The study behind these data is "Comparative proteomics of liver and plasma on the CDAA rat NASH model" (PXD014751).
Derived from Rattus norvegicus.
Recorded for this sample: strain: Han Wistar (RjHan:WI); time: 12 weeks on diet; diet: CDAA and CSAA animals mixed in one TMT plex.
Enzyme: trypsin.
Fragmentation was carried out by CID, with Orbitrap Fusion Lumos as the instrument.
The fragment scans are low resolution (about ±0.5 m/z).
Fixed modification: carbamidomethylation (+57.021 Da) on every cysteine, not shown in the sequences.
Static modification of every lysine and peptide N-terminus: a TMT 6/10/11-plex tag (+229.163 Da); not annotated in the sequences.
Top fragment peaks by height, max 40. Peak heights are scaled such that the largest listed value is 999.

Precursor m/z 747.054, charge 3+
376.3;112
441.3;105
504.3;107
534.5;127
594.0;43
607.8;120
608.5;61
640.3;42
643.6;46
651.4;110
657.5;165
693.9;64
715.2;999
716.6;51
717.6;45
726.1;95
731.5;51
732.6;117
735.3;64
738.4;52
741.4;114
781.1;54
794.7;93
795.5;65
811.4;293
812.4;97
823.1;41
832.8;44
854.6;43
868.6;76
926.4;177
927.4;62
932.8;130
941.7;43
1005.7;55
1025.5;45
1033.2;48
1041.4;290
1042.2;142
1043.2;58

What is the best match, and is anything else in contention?
ARPPTEGEFVDCFQK
P(correct): 99%

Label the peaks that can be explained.
y1 376.3
b6^2+ 441.3
y2 504.3
b8^2+ 534.5
b9^2+ 607.8
y3 or b4 651.4
b10^2+ 657.5
b11^2+ 715.2
p-H2O^3+ 741.4
y11^2+ or b12^2+ 794.7
y4 811.4
y4 isotope 812.4
b13^2+ 868.6
y5 926.4
y5 isotope 927.4
b14^2+ 932.8
y6 1025.5

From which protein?
Epidermal growth factor receptor kinase substrate 8-like protein 2 (Eps8l2_predicted, A6HXU8), residues 309 to 323; number of other genes with the same peptide: 1.

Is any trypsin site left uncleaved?
Zero missed sites.

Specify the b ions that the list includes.
b6, b8, b9, b10, b11, b13 and b14.

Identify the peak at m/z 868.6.
The ion observed at m/z 868.6 is b13^2+. It represents the first 13 residues (ARPPTEGEFVDCF), charge 2+.